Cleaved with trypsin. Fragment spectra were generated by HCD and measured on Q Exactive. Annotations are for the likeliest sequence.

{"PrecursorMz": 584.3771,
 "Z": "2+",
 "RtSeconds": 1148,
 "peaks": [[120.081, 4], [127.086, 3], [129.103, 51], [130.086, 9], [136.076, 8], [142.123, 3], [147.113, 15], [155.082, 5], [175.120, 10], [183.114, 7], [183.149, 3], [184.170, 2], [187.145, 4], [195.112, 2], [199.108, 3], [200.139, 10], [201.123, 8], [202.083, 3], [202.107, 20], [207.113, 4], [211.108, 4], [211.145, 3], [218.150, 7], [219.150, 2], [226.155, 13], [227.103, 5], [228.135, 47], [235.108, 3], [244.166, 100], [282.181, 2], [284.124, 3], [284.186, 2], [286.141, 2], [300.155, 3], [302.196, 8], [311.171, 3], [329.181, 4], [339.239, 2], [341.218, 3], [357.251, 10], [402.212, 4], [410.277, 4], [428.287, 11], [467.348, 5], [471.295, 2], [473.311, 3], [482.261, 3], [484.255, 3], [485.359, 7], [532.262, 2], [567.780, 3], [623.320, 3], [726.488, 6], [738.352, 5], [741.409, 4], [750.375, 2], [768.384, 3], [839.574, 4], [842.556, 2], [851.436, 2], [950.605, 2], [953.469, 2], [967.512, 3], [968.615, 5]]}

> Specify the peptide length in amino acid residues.
A total of 11 residues.

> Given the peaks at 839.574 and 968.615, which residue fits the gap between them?
The gap is 129.041, which matches glutamate (E), residue mass 129.043.

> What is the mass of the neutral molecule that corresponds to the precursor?
In daltons, 1166.740, from (m/z − 1.00728) × 2.

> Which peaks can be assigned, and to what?
147.113  y1 +K
218.150  y2 +A
428.287  y4 +PL
726.488  y7 +GIK
839.574  y8 +L
968.615  y9 +E
200.139  b2 +AK
329.181  b3 +E
950.605  b9
129.103  y1-H2O
130.086  y1-NH3
201.123  y2-NH3
410.277  y4-H2O
183.114  b2-NH3
311.171  b3-H2O
482.261  b5-NH3

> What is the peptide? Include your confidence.
AKELGIKPLAK 99%

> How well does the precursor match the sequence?
Referenced to the computed m/z of 584.3766, the error is +0.8 ppm.

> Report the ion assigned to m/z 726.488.
m/z 726.488 is y7: the last 7 residues (GIKPLAK), charge 1+.

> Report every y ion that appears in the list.
y1, y2, y4, y7, y8 and y9.

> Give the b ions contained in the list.
b2, b3 and b9.